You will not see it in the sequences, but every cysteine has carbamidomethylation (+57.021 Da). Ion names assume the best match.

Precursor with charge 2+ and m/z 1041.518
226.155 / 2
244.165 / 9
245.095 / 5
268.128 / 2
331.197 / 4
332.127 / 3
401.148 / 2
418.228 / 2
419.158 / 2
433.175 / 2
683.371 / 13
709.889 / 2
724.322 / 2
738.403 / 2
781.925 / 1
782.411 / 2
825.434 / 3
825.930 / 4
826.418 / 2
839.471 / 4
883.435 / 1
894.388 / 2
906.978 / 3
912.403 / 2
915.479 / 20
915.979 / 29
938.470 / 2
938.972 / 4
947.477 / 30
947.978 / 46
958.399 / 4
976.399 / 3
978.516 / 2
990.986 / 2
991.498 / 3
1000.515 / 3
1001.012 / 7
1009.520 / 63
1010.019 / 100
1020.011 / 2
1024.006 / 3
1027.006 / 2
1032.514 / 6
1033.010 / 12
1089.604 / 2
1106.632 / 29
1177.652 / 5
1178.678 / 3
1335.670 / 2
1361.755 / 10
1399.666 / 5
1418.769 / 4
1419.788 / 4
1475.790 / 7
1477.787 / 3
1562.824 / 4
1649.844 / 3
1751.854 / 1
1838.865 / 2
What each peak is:
226.155 y2-H2O
244.165 y2
268.128 b3-H2O
331.197 y3
332.127 internal SPM[Oxidation]
418.228 y4
419.158 internal SPM[Oxidation]S
433.175 b4
683.371 y7
709.889 y15²⁺
738.403 y16²⁺
781.925 y17²⁺
825.434 y18²⁺
825.930 y18²⁺ 13C
839.471 y8
912.403 b11-CH4SO
915.479 y20-CH4SO²⁺
915.979 y20-CH4SO²⁺ 13C
938.470 y20-H2O²⁺
938.972 y20-NH3²⁺
947.477 y20²⁺
947.978 y20²⁺ 13C
958.399 b11-H2O
976.399 b11
990.986 y21²⁺
1009.520 precursor-CH4SO²⁺
1010.019 precursor-CH4SO²⁺ 13C
1032.514 precursor-H2O²⁺
1033.010 precursor-NH3²⁺
1089.604 y11-NH3
1106.632 y11
1177.652 y12
1335.670 b15-CH4SO
1361.755 y14
1399.666 b15
1418.769 y15
1475.790 y16
1562.824 y17
1649.844 y18
1751.854 b19
1838.865 b20
Sequence: TSPM[Oxidation]SSGGPSAPGLRPPASSPK (99%)
Monoisotopic mass: 2081.0212 Da; Bond coverage: 14 of 21; Organism: Homo sapiens; Neutral mass: 2081.021 Da; Residues whose order the peaks leave open: P3-M4, P9-S10, P12-L14, P16-A18, P21-K22

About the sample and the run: The analysed material came from Homo sapiens. Digestion enzyme: trypsin. The technique used to fragment the peptides was HCD.